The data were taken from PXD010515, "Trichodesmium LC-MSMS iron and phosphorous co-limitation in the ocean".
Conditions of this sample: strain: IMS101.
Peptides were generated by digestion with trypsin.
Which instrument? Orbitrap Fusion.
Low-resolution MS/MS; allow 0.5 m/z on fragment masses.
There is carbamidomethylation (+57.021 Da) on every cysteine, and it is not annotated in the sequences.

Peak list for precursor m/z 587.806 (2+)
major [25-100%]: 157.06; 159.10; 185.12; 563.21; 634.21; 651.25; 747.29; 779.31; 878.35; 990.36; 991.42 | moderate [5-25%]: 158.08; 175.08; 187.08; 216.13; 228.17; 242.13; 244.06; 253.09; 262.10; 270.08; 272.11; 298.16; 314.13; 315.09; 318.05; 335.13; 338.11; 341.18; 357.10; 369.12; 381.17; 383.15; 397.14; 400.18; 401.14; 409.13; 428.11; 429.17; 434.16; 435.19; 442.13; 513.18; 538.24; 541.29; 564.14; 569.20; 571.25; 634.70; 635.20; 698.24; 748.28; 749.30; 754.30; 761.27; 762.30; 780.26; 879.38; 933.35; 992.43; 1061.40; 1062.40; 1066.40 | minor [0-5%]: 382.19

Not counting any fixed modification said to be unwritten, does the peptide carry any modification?
Nope.

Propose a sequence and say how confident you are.
LAGWLAEVCR
Certainty: 0.99

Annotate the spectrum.
157.06: a2 or y1-18; 159.10: immonium W; 175.08: y1; 185.12: b2; 242.13: b3; 318.05: y2-17 or y5^2+; 335.13: y2; 400.18: a4; 428.11: b4; 429.17: b4 M+1; 434.16: y3; 435.19: y3 M+1; 541.29: b5; 563.21: y4; 564.14: y4 M+1; 634.21: y5; 747.29: y6; 748.28: y6 M+1; 933.35: y7; 990.36: y8; 1061.40: y9; 1062.40: y9 M+1